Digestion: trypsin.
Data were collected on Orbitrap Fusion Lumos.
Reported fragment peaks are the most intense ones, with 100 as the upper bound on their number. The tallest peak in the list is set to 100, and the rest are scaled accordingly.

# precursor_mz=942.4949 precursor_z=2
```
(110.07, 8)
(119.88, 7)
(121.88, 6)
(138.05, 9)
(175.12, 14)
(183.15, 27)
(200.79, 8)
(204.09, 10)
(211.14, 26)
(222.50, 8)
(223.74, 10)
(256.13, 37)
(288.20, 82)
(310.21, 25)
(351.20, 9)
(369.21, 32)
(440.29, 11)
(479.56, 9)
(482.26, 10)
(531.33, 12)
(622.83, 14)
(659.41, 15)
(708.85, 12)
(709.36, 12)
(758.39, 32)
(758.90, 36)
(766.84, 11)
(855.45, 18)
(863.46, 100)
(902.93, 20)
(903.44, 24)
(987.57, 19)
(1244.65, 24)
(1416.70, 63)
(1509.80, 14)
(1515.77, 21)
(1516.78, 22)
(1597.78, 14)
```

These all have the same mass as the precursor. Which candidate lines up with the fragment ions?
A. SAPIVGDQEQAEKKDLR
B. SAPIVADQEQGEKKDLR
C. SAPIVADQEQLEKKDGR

(A)
Ion types: b and y; matched: 15 for A, 12 for B and 9 for C.

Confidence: almost certain, 99%
Labelled peaks: y(1) = 175.12 | PI-CO internal = 183.15 | PI internal = 211.14 | b(3) = 256.13 | y(2) = 288.20 | PIV internal = 310.21 | b(4)-H2O = 351.20 | b(4) = 369.21 | PIVGD internal = 482.26 | y(4) = 531.33 | y(10)^2 = 622.83 | y(5) = 659.41 | y(12)^2 = 708.85 | y(13)^2 = 758.39 | y(13)^2 M+1 = 758.90 | b(16)^2 = 855.45 | y(15)^2 = 863.46 | y(8) = 987.57 | y(10) = 1244.65 | y(12) = 1416.70 | y(13) = 1515.77 | y(13) M+1 = 1516.78